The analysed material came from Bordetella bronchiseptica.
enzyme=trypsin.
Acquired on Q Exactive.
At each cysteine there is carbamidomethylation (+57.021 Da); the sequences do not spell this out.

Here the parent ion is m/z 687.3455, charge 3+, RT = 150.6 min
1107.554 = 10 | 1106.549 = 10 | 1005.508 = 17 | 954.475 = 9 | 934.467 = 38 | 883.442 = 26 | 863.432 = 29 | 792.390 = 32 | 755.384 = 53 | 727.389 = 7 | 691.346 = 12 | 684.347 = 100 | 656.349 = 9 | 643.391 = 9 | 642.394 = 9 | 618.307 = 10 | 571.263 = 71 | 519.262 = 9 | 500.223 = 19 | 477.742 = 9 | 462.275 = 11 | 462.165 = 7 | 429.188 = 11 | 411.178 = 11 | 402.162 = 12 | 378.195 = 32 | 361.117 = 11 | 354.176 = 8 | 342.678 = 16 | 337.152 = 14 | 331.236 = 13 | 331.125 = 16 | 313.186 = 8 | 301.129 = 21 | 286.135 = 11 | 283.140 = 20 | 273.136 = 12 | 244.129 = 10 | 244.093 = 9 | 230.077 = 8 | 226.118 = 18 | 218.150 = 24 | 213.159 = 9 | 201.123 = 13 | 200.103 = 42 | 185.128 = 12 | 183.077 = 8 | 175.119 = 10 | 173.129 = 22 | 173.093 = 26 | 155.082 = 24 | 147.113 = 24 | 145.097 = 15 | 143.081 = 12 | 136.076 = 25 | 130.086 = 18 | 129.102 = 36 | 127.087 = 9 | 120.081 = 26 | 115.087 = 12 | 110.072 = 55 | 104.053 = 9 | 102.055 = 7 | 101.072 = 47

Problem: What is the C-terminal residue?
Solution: Lysine, symbol K.

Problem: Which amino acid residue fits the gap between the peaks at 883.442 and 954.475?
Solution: Delta = 71.033; match: alanine (A) (residue mass 71.037).

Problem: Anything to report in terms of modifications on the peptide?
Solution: No, none to report.

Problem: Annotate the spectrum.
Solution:
ion	m/z
y1 +K	147.113
y2 +A	218.150
y3 +I	331.236
y4 +M	462.275
y6 +ND	691.346
y7 +T	792.390
y8 +A	863.432
y9 +A	934.467
y10 +A	1005.508
y11 +T	1106.549
b2 +HY	301.129
b3 +Q	429.188
b4 +A	500.223
b5 +A	571.263
b5++	286.135
b6 +L	684.347
b6++	342.678
b7 +A	755.384
b7++	378.195
b8 +Q	883.442
b9 +A	954.475
b9++	477.742
y1-H2O	129.102
y1-NH3	130.086
y2-NH3	201.123
b3-H2O	411.178
b10-H2O++	519.262
a2	273.136
a6	656.349
a7	727.389
internal AA-CO	115.087
internal AA	143.081
internal AT-CO	145.097
internal AT-H2O	155.082
internal AT	173.093
internal AL	185.128
internal QA	200.103
internal ATA-H2O	226.118
internal ND	230.077
internal ATA	244.129
internal LAQ	313.186
internal TND	331.125
internal NDM	361.117
internal ATND	402.162
internal TNDM	462.165
imm Q	101.072
imm M	104.053
imm H	110.072
imm Y	136.076
y11 13C	1107.554

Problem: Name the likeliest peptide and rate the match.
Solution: HYQAALAQATAAATNDMIAK, near certain, 99%

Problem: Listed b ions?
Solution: b2, b3, b4, b5, b6, b7, b8 and b9.